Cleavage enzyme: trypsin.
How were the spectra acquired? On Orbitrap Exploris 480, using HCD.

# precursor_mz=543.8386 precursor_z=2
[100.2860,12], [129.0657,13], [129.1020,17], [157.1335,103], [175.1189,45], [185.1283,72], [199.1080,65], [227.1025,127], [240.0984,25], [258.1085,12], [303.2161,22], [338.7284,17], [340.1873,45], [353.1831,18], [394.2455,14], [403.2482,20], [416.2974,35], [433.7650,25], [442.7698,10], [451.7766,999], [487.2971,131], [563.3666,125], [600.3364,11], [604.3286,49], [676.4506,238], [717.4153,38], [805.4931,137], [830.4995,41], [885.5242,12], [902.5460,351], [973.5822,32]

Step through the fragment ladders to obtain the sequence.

Charge 2+ and m/z 543.8386 put the neutral mass of the precursor at 1085.663 Da.

The y-ion series, read from the C-terminus, with a start of 19.018 (water plus a proton):
y1 175.1189: +156.1011 = R
y2 303.2161: +128.0972 = K
y3 416.2974: +113.0813 = L/I
y4 563.3666: +147.0692 = F
y5 676.4506: +113.0840 = L/I
y6 805.4931: +129.0425 = E
y7 902.5460: +97.0529 = P
y8 973.5822: +71.0362 = A
MH+ - last y ion: 113.09 = L/I

Peptide: IAPELFLKR | calculated mass: 1085.660 Da. Telling L from I takes more than these masses.

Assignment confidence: firm, 99%
Annotated peaks:
157.13  a2+
175.12  y1+
185.13  b2+
199.11  int PE-CO
227.10  int PE
303.22  y2+
338.73  y5++
340.19  int PEL
394.25  y6-H2O++
403.25  y6++
416.30  y3+
442.77  y7-H2O++
451.78  y7++
487.30  y8++
563.37  y4+
600.34  int PELFL
676.45  y5+
805.49  y6+
885.52  y7-NH3+
902.55  y7+
973.58  y8+